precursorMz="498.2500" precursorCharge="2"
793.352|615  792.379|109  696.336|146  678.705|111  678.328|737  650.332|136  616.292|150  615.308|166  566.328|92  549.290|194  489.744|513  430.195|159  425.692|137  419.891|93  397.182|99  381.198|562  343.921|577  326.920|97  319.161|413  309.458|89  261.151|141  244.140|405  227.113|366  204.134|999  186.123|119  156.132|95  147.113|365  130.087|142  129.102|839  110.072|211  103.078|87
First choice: SRHPAENGK
Confidence: 0.90
Not ruled out: none
Mods: none | Theoretical neutral mass: 994.4944 Da | Intensity explained: 67% | Cleavages seen: 6 of 8 | Precursor neutral mass: 994.485 Da | Termini: one end was not made by the enzyme
Peaks accounted for:
110.072  immonium H
129.102  y1-H2O
130.087  y1-NH3
147.113  y1
186.123  y2-H2O
204.134  y2
227.113  b2-NH3
244.140  b2
381.198  b3
430.195  y4-NH3
489.744  precursor-NH3²⁺
549.290  b5
615.308  y6
650.332  a6
678.328  b6
792.379  b7

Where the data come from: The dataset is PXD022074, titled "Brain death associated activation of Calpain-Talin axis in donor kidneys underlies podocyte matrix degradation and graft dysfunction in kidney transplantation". Species: Homo sapiens. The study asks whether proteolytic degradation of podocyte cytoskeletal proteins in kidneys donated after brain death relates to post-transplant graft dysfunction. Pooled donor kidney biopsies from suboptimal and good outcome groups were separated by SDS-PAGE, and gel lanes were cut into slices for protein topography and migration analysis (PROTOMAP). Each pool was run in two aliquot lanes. Conditions of this sample: run type: fraction series; material: kidney cortex biopsy, pooled; fraction: gel slice 24. The sample was digested using trypsin. The instrument in this experiment was Q Exactive HF.